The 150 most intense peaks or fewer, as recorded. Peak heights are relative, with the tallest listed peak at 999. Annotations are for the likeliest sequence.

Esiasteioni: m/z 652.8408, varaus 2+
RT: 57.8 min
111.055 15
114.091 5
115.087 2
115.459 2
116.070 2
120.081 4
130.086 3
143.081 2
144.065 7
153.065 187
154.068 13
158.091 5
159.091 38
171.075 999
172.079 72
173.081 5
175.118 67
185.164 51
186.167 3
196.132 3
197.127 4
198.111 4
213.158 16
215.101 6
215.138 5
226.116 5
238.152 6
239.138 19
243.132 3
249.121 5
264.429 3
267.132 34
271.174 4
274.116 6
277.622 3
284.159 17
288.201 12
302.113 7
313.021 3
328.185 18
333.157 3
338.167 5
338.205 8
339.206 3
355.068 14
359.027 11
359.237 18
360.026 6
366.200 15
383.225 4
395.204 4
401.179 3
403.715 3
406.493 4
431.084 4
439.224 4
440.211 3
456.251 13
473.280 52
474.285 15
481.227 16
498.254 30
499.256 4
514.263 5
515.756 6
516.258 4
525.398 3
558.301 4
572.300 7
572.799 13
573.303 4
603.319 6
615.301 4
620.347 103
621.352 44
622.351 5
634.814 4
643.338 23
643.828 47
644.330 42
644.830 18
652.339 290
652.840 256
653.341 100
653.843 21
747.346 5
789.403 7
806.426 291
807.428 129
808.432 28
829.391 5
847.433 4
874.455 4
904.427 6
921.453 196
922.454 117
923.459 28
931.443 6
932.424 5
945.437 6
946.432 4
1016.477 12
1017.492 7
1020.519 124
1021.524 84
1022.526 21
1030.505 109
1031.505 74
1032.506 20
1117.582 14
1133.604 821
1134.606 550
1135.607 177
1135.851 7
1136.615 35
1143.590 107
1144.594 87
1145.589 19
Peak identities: y1 175.118 | y2 288.201 | y3 359.237 | y4 473.280 | y5 620.347 | y6 806.426 | y6++ 403.715 | y7 921.453 | y8 1020.519 | y9 1133.604 | y1-NH3 158.091 | y2-NH3 271.174 | y4-NH3 456.251 | y5-NH3 603.319 | y6-NH3 789.403 | y6-NH3++ 395.204 | y7-NH3 904.427 | y9-H2O++ 558.301 | b2-H2O 267.132 | b3-H2O 366.200 | b4-H2O 481.227 | a1 144.065 | precursor-H2O++ 643.828 | int(IV-CO) 185.164 | int(IV) 213.158 | int(VD) 215.101 | int(DW-CO) 274.116 | int(DW) 302.113 | int(IVD) 328.185 | int(VDW) 401.179 | int(IVDW) 514.263 | imm(F) 120.081 | imm(W) 159.091 | int(IV-CO) M+1 186.167 | y4 M+1 474.285 | y5 M+1 621.352 | y5 M+2 622.351 | precursor-H2O++ M+1 644.330 | precursor-H2O++ M+2 644.830 | y6 M+1 807.428 | y6 M+2 808.432 | y7 M+1 922.454 | y7 M+2 923.459 | y8 M+1 1021.524 | y8 M+2 1022.526 | y9 M+1 1134.606 | y9 M+2 1135.607 | y9 M+3 1136.615
Candidates, best first:
#1 [Acetyl]-EIVDWFNALR (confidence 0.90)
Mods: acetylation on the N-terminus; Explained intensity: 55%; Bond coverage: 9 of 9; Stretches of unproven order: none

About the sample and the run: Species of origin: Homo sapiens. Proteins were cut into peptides with trypsin. Fragment ions were generated by HCD.